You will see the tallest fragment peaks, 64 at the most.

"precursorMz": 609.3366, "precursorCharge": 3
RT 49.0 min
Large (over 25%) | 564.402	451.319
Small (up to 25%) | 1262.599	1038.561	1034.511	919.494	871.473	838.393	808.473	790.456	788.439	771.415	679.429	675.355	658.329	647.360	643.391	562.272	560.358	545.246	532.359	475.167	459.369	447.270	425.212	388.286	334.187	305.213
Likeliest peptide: NNPVHLITEEDLK(tmtpro)
Match confidence: 99%
Chemical formula: C74[13C]7H133N19[15N]2O26
Explained intensity: 90%
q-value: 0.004
Taxon: Homo sapiens
Measured neutral mass: 1824.988 Da
Identified fragments:
m/z 451.319: y1
m/z 564.402: y2
m/z 679.429: y3
m/z 808.473: y4
m/z 1038.561: y6
m/z 425.212: b4
m/z 562.272: b5
m/z 675.355: b6
m/z 788.439: b7
m/z 1262.599: b11
m/z 790.456: y4-H2O
m/z 545.246: b5-NH3
m/z 658.329: b6-NH3
m/z 771.415: b7-NH3
m/z 871.473: b8-H2O
m/z 647.360: a6
m/z 334.187: internal PVH
m/z 447.270: internal PVHL
m/z 475.167: internal TEED
m/z 560.358: internal PVHLI
m/z 305.213: intact tag

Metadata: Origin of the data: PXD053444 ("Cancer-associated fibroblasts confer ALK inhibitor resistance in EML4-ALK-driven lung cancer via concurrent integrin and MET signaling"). Organism: Homo sapiens. The sample: run type: fraction series; extract: whole proteome (no phospho-enrichment); tmt channels: vehicle (DMSO) or ALK inhibitor (AL1), monoculture or coculture with fibroblasts, 4 replicates each; fraction: 05. Protein digestion was performed with trypsin. The mass spectrometer was Q Exactive.